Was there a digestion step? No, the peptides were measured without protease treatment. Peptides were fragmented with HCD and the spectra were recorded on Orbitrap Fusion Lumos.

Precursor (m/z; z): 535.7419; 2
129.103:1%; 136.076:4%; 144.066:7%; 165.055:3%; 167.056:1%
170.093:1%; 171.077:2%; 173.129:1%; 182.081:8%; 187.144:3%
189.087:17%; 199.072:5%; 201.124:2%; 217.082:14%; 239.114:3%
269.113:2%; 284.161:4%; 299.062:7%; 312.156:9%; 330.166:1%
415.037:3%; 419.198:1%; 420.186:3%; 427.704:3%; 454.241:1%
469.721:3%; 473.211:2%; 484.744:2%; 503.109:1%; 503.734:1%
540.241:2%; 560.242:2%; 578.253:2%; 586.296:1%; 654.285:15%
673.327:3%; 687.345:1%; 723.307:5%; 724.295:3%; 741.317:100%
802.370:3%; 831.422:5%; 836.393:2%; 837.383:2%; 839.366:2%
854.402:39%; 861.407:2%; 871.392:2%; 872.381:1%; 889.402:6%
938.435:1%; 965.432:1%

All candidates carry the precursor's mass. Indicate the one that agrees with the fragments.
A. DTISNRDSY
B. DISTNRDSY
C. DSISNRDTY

Pick A, DTISNRDSY. Matching b and y ions: 12 for A, 7 for B and 3 for C.

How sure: confident, 99%
Fragment annotation:
  182.081 y1
  269.113 y2
  540.241 y4
  654.285 y5
  741.317 y6
  854.402 y7
  427.704 y7(2+)
  217.082 b2
  330.166 b3
  687.345 b6
  802.370 b7
  889.402 b8
  723.307 y6-H2O
  724.295 y6-NH3
  836.393 y7-H2O
  199.072 b2-H2O
  312.156 b3-H2O
  871.392 b8-H2O
  872.381 b8-NH3
  189.087 a2
  861.407 a8
  173.129 internal IS-CO
  201.124 internal IS
  473.211 internal SNRD
  136.076 imm(Y)